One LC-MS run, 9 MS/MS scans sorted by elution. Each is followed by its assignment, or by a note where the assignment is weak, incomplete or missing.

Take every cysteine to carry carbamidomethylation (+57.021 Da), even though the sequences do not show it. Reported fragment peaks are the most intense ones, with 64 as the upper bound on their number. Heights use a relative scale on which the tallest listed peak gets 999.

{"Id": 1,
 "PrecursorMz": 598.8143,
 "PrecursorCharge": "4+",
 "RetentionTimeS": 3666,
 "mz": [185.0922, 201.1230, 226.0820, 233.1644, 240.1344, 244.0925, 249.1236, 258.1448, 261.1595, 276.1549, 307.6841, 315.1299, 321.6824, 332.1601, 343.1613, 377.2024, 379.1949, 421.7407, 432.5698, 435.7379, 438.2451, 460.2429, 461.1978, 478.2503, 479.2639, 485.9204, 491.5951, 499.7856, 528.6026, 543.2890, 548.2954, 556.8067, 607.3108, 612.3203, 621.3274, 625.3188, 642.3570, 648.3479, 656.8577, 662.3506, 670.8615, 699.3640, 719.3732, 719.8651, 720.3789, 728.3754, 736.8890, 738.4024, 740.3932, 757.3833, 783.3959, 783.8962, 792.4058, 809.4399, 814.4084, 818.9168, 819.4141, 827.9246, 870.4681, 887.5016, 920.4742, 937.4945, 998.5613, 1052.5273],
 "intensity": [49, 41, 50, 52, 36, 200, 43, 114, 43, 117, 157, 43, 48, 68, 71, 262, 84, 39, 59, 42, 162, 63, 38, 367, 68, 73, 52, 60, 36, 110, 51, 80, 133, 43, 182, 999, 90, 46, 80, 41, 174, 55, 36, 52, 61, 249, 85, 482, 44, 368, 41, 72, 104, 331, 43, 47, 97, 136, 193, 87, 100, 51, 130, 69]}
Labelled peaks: no assignments
Suggested sequence: no reliable match

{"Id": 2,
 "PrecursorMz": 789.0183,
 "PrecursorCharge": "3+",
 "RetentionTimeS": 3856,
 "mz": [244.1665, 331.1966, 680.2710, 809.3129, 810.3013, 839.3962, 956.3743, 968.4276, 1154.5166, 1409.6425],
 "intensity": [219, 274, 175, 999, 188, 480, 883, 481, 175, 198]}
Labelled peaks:
| m/z | ion |
|---|---|
| 244.1665 | y2 |
| 331.1966 | y3 |
| 839.3962 | y7 |
| 968.4276 | y8 |
| 1154.5166 | y10 |
| 1409.6425 | y13 |
| 680.2710 | b6 |
| 809.3129 | b7 |
| 956.3743 | b8 |
Suggested sequence: HQGNN(+0.98)QEFPASSVEYMDVSPK
Estimated confidence: very low
Other contenders: HQGN(+0.98)NQEFPASSVEYMDVSPK (very low); HQ(+0.98)GNNQEFPASSVEYMDVSPK (very low); HQGNNQ(+0.98)EFPASSVEYMDVSPK (very low)

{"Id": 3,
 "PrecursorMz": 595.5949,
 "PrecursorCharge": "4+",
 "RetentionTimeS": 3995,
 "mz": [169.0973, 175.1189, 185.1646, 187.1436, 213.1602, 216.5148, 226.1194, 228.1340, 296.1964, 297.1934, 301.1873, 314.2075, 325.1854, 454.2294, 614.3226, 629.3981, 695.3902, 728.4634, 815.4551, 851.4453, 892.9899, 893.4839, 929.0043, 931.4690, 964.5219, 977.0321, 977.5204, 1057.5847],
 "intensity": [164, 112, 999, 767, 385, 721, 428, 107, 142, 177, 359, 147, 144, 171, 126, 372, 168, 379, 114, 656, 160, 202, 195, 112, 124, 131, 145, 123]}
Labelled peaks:
| m/z | ion |
|---|---|
| 301.1873 | y3 |
| 629.3981 | y6 |
| 728.4634 | y7 |
| 1057.5847 | y10 |
| 892.9899 | y17++ |
| 977.0321 | y19++ |
| 213.1602 | b2 |
| 314.2075 | b3 |
| 296.1964 | b3-H2O |
| 185.1646 | a2 |
| 169.0973 | internal-PA |
| 226.1194 | internal-PAG |
| 228.1340 | internal-AGV |
| 325.1854 | internal-PAGV |
| 454.2294 | internal-PAGVE |
| 893.4839 | y17++ 13C |
Suggested sequence: VITLPAGVEVTNKDN(+0.98)VVTVKGPK
Estimated confidence: medium
Other contenders: VITLPAGVEVTN(+0.98)KDNVVTVKGPK (very low)

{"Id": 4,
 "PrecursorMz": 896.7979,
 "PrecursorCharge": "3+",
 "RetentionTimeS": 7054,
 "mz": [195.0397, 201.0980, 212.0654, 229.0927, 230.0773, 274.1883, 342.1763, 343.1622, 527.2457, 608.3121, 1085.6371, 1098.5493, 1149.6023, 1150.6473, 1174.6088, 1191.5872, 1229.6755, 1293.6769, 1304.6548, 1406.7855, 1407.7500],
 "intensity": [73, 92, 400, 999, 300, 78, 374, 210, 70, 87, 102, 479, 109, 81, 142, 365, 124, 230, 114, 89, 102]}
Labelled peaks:
| m/z | ion |
|---|---|
| 608.3121 | y5 |
| 1293.6769 | y12 |
| 1406.7855 | y13 |
| 229.0927 | b2 |
| 342.1763 | b3 |
| 1085.6371 | y10-CH4SO |
| 212.0654 | b2-NH3 |
| 201.0980 | a2 |
| 230.0773 | internal-NN(+0.98) |
| 343.1622 | internal-NN(+0.98)L |
| 527.2457 | internal-PSNN(+0.98)L |
Suggested sequence: NNIPSNN(+0.98)LVDTVIGSPALFLEGM(+15.99)KK
Estimated confidence: very low
Other contenders: NNIPSN(+0.98)NLVDTVIGSPALFLEGM(+15.99)KK (very low); NN(+0.98)IPSNNLVDTVIGSPALFLEGM(+15.99)KK (very low)

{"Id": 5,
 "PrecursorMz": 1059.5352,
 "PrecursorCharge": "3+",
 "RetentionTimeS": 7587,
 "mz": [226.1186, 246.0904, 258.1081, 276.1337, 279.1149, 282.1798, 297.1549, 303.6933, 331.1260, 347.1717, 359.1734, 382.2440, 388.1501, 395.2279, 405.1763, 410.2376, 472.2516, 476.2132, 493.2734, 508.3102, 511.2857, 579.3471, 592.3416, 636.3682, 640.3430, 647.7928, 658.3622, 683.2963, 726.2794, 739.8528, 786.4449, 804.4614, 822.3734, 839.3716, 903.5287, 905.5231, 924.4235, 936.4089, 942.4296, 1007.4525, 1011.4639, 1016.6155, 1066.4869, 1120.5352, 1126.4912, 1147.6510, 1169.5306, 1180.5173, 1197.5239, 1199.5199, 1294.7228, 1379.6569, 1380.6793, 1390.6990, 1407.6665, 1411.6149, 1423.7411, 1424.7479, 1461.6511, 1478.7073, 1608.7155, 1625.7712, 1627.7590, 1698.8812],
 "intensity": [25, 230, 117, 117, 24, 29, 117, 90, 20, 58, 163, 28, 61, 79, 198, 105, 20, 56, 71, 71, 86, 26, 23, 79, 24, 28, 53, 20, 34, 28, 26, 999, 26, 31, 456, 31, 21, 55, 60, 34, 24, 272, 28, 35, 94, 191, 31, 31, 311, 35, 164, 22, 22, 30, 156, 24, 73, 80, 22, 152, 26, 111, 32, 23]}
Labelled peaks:
| m/z | ion |
|---|---|
| 395.2279 | y3 |
| 1423.7411 | y13 |
| 246.0904 | b2 |
| 359.1734 | b3 |
| 472.2516 | b4 |
| 924.4235 | b9 |
| 1011.4639 | b10 |
| 1126.4912 | b11 |
| 1197.5239 | b12 |
| 647.7928 | b13++ |
| 1407.6665 | b14 |
| 1478.7073 | b15 |
| 739.8528 | b15++ |
| 1625.7712 | b16 |
| 1169.5306 | a12 |
| 226.1186 | internal-PAG |
| 282.1798 | internal-API |
| 297.1549 | internal-PAGA |
| 347.1717 | internal-AFQ |
| 405.1763 | internal-FQE |
| 476.2132 | internal-AFQE |
| 1424.7479 | y13 13C |
Suggested sequence: MNIINGGSHSDAPIAFQEFM(+15.99)IVPAGAPTFK
Estimated confidence: fairly high
Monoisotopic mass: 3175.5471 Da | Intensity explained: 36% | Bonds covered: 13 of 29 | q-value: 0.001 | Specificity: one end was not made by the enzyme

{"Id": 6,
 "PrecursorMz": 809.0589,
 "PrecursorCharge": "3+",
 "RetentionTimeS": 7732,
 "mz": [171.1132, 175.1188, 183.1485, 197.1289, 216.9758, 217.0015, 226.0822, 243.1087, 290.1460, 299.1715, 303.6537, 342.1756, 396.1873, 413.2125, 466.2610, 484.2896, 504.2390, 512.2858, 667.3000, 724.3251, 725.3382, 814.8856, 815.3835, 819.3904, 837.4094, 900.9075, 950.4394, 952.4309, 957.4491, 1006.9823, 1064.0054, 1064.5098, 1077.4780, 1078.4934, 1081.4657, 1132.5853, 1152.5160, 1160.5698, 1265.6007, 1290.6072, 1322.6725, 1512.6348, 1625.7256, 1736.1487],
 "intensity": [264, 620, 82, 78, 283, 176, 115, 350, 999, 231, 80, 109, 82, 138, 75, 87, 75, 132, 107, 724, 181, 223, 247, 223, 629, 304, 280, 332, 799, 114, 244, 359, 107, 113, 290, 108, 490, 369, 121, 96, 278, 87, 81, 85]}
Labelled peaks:
| m/z | ion |
|---|---|
| 175.1188 | y1 |
| 290.1460 | y2 |
| 504.2390 | y4 |
| 667.3000 | y5 |
| 724.3251 | y6 |
| 837.4094 | y7 |
| 952.4309 | y8 |
| 1152.5160 | y10 |
| 1265.6007 | y11 |
| 900.9075 | y16++ |
| 957.4491 | y17++ |
| 1006.9823 | y18++ |
| 1064.0054 | y19++ |
| 171.1132 | b2 |
| 299.1715 | b3 |
| 413.2125 | b4 |
| 512.2858 | b5 |
| 819.3904 | b8 |
| 950.4394 | b9 |
| 1160.5698 | b11 |
| 396.1873 | b4-NH3 |
| 484.2896 | a5 |
| 1132.5853 | a11 |
| 243.1087 | internal-QN |
| 342.1756 | internal-VQN |
| 1064.5098 | y19++ 13C |
Suggested sequence: AVQNVLGDMPIIAEDLGYVDDR with a sodium ion in place of a proton (+21.982 Da) (unlocalised)
Estimated confidence: fairly high

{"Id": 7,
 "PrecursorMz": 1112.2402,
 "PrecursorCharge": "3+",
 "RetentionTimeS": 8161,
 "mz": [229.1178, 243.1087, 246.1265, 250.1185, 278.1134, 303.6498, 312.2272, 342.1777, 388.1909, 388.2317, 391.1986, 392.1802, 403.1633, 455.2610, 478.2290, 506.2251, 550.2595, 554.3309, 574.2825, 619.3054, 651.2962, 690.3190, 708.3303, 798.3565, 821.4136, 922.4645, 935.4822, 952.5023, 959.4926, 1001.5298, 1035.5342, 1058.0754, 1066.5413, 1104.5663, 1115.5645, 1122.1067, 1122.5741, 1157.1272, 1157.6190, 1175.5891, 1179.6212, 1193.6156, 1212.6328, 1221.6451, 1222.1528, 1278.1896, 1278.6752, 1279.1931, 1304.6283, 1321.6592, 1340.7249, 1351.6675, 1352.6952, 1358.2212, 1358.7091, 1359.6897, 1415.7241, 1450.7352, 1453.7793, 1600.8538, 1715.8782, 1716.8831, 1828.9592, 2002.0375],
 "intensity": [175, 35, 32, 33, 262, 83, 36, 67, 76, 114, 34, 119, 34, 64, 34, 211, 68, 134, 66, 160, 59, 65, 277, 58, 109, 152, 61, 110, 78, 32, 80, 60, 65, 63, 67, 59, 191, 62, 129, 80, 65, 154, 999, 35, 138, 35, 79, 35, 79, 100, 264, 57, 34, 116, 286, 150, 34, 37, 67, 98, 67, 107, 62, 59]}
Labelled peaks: no assignments
Suggested sequence: unknown

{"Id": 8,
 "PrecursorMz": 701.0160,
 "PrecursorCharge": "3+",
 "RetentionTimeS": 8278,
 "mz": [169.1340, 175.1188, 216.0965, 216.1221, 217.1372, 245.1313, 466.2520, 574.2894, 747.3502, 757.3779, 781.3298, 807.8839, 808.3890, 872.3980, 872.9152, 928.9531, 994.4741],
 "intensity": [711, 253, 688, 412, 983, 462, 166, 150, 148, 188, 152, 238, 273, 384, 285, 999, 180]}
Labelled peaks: no assignments
Suggested sequence: unknown

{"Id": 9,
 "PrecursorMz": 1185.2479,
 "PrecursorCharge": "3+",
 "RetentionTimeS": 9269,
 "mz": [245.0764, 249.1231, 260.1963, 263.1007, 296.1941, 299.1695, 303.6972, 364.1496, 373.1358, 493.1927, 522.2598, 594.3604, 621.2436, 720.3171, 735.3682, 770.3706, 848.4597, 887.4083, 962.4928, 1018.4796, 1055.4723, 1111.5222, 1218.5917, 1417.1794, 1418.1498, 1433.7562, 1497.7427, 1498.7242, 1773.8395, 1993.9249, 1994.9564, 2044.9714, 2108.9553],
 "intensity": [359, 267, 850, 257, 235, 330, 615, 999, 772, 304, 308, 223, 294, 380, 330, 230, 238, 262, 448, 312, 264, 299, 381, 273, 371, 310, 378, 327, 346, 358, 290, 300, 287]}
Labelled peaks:
| m/z | ion |
|---|---|
| 260.1963 | y2 |
| 522.2598 | y4 |
| 735.3682 | y6 |
| 848.4597 | y7 |
| 962.4928 | y8 |
| 1497.7427 | y14 |
| 1773.8395 | y16 |
| 1993.9249 | y18 |
| 2108.9553 | y19 |
| 1111.5222 | y20++ |
| 249.1231 | b2 |
| 364.1496 | b3 |
| 493.1927 | b4 |
| 621.2436 | b5 |
| 720.3171 | b6 |
| 1018.4796 | b9 |
| 1218.5917 | b11 |
| 2044.9714 | y19-CH4SO |
| 245.0764 | internal-DE |
| 263.1007 | internal-FD |
| 299.1695 | internal-QVA |
| 373.1358 | internal-DEQ |
Suggested sequence: TFDEQVANLVTILDGYFEGGGQHVNLNVM(+15.99)DLK picked at isotope +1
Estimated confidence: fairly high
Monoisotopic mass: 3551.7242 Da | Intensity explained: 72% | Bonds covered: 17 of 31 | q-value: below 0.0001

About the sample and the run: Species sampled: Streptococcus mutans serotype C. Sample details: material: cytoplasmic membrane; medium: Terleckyj defined medium; genotype: sfp deletion. The digestion used trypsin. For these measurements the instrument was Q Exactive HF.